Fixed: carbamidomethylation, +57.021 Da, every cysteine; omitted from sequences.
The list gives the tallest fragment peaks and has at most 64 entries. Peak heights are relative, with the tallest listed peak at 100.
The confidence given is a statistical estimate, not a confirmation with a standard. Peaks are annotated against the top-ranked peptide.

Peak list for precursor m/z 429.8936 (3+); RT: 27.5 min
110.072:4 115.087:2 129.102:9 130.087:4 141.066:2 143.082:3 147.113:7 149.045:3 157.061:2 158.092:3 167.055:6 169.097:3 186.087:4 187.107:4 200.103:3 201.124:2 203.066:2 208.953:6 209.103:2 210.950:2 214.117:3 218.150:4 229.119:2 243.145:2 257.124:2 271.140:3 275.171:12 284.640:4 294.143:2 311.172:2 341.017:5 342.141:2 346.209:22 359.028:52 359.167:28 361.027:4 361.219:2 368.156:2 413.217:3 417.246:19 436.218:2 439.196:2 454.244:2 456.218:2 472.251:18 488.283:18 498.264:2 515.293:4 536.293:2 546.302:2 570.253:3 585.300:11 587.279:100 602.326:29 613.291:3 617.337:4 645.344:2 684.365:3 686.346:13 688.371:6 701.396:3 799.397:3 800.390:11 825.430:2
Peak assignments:
115.087  internal AA-CO
129.102  y1-H2O
130.087  y1-NH3
143.082  internal AA
147.113  y1
158.092  internal NA-CO
186.087  internal NA
200.103  internal AAG
201.124  y2-NH3
203.066  internal SD
214.117  internal VN
218.150  y2
229.119  internal DI
257.124  internal NAA
271.140  internal AAAG
275.171  y3
294.143  b5++
342.141  b3-NH3
346.209  y4
359.167  b3
417.246  y5
436.218  b8++
454.244  b4-H2O
472.251  b4
488.283  y6
570.253  b5-NH3
585.300  y7-NH3
587.279  b5
602.326  y7
684.365  y8-NH3
686.346  b6
701.396  y8
799.397  y9-NH3
800.390  b7
Best hit: RSDIDVNAAAGAK
Estimated confidence: 0.99
Competing matches: none
Modified residues: none | Molecular formula: C52H90N18O20 | Theoretical neutral mass: 1286.6579 Da | Share of listed intensity explained: 72%

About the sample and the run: organism=Homo sapiens. MS2 fragmentation method: HCD.